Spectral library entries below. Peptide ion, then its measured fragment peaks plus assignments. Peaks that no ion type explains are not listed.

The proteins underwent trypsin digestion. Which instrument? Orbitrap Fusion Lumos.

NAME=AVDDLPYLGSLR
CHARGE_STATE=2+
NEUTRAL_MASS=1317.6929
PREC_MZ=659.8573
m/e        rel_int    Ion
136.076    28         Y immonium
143.118    26         a2
171.113    22         b2
175.119    14         y1
286.141    8          b3
344.147    6          internal DDL
401.168    13         b4
432.259    6          y4
708.403    7          y6
756.359    7          b7-H2O
805.460    100        y7
918.539    12         y8
1033.569   8          y9
1148.599   27         y10
END
Confidence: 0.99

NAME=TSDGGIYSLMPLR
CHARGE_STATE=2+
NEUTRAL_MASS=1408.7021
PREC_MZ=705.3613
m/e        rel_int    Ion
136.076    24         Y immonium
161.092    10         a2
175.119    31         y1
189.087    11         b2
368.229    10         y3-NH3
385.257    27         y3
400.149    8          b5-H2O
516.297    16         y4
629.379    13         y5
716.415    47         y6
879.479    100        y7
992.561    23         y8
1049.584   18         y9
1106.607   31         y10
1221.633   30         y11
END
Confidence: 0.99

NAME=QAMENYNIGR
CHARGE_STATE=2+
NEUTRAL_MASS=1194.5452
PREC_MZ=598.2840
m/e        rel_int    Ion
136.076    9          Y immonium
172.108    15         a2
175.119    18         y1
182.093    21         b2-H2O
200.104    12         b2
232.141    20         y2
261.091    10         internal ME
313.135    5          b3-H2O
314.118    14         b3-NH3
331.145    5          b3
345.226    10         y3
375.135    5          internal MEN
459.269    20         y4
589.279    100        p-H2O++
622.333    26         y5
719.345    6          y6-NH3
736.376    45         y6
847.407    11         y7-H2O
848.395    13         y7-NH3
865.418    42         y7
996.459    65         y8
1067.497   15         y9
END
Confidence: 0.99

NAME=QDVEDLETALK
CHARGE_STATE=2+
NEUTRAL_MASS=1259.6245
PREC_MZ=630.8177
m/e        rel_int    Ion
129.102    79         y1-H2O
130.086    49         y1-NH3
147.113    100        y1
216.099    22         a2
226.083    22         b2-H2O
244.093    29         b2
260.198    29         y2
432.283    27         y4
561.326    84         y5
621.817    58         p-H2O++
789.438    38         y7
918.482    40         y8
1017.551   22         y9
END
Confidence: 0.90

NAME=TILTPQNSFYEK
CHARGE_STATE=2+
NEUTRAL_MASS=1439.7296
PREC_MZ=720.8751
m/e        rel_int    Ion
129.102    17         y1-H2O
130.087    7          y1-NH3
136.076    24         Y immonium
147.113    20         y1
187.144    100        a2
215.140    78         b2
258.146    8          y2-H2O
294.182    23         internal LTP-H2O
312.193    22         internal LTP
328.225    12         b3
506.742    32         y8++
673.314    8          y5
787.361    18         y6
915.432    11         y7
1012.475   88         y8
1113.519   25         y9
1226.605   28         y10
END
Confidence: 0.99